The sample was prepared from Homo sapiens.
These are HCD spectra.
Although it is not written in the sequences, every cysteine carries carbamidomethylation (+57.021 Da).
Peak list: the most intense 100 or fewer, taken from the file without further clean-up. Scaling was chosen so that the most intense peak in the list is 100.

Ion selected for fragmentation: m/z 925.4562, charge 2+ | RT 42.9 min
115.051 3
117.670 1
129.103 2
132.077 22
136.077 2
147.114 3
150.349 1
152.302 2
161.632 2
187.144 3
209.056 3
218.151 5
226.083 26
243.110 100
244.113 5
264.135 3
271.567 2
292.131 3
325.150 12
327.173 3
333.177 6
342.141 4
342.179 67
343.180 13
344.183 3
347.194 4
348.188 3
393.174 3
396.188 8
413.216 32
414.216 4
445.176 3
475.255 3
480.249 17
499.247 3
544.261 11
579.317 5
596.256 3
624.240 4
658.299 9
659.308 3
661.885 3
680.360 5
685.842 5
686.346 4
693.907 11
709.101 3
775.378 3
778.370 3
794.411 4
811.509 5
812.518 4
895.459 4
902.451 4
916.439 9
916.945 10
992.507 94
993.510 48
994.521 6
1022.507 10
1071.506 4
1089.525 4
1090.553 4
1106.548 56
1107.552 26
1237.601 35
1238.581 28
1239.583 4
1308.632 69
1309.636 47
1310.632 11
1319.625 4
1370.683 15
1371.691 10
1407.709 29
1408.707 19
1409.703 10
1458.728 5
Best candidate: AKN[Deamidated]QVAMNPTNTVFDAK
Certainty: uncertain
Next best: AKNQ[Deamidated]VAMNPTNTVFDAK, outside chance
Localization is not certain.
Protein: Heat shock cognate 71 kDa protein (HSPA8, P11142)
Fragment matches, assuming the first: 129.10 -> y1-18; 147.11 -> y1; 218.15 -> y2; 333.18 -> y3; 480.25 -> y4; 579.32 -> y5; 680.36 -> y6; 685.84 -> b13^2; 686.35 -> b13^2+i; 794.41 -> y7; 895.46 -> y8; 992.51 -> y9; 993.51 -> y9+i; 994.52 -> y9+2i; 1089.53 -> y10-17; 1106.55 -> y10; 1107.55 -> y10+i; 1237.60 -> y11; 1308.63 -> y12; 1309.64 -> y12+i; 1310.63 -> y12+2i; 1370.68 -> b13; 1371.69 -> b13+i; 1407.71 -> y13; 1408.71 -> y13+i; 1409.70 -> y13+2i